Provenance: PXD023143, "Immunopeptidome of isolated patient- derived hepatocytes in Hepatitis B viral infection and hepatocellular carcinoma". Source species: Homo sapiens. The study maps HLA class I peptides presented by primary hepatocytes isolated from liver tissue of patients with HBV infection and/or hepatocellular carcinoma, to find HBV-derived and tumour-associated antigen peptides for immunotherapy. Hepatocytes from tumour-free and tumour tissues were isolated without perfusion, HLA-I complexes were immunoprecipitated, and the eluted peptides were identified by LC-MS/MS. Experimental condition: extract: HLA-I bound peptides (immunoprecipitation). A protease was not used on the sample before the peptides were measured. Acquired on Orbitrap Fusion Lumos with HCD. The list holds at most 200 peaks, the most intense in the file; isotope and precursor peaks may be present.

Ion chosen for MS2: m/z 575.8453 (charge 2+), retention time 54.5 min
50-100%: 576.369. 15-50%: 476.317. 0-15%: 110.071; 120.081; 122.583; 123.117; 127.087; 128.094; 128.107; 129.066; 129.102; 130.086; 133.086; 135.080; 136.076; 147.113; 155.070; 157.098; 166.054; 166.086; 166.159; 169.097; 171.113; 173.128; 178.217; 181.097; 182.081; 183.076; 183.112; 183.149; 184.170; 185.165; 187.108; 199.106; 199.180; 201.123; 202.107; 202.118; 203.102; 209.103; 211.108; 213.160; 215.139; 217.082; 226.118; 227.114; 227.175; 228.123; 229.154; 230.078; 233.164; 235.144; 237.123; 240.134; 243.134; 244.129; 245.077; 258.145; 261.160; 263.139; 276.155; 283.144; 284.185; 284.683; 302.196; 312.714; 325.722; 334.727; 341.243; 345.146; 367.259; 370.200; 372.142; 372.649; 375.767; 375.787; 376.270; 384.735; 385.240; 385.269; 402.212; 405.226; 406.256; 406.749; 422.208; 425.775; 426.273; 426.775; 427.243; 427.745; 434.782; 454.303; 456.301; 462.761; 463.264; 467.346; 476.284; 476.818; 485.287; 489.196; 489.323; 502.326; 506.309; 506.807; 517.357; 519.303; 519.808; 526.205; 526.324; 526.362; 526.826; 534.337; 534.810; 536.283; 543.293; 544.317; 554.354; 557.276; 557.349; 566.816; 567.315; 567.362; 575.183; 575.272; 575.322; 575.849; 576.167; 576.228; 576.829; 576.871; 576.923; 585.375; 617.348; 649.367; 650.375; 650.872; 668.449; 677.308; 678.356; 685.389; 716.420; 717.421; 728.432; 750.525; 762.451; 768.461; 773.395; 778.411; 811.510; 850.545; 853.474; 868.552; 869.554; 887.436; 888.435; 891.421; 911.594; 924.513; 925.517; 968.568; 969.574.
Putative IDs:
1. LLAHVDLIEK (90%)
Modifications: none
Elemental formula: C53H91N13O15
Explained intensity: 10%
Backbone bonds with an ion: 9 of 9
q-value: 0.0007
Source protein: DNA-directed RNA polymerases I, II, and III subunit RPABC5 (POLR2L, P62875)
Protein positions: 49-58
Residues the ladder does not order: none
Peaks accounted for: {"575.849": "parent^2+", "129.102": "y1-18", "462.761": "y8^2+", "924.513": "y8", "427.243": "y7^2+", "199.180": "a2", "110.071": "immonium H", "716.420": "y6", "925.517": "y8 iso1", "853.474": "y7", "519.303": "y9^2+", "762.451": "b7", "649.367": "b6", "427.745": "y7^2+ iso1", "227.175": "b2", "147.113": "y1", "463.264": "y8^2+ iso1", "258.145": "y2-18", "276.155": "y2", "717.421": "y6 iso1", "519.808": "y9^2+ iso1", "130.086": "y1-17", "534.337": "b5", "617.348": "y5", "650.375": "b6 iso1", "502.326": "y4"}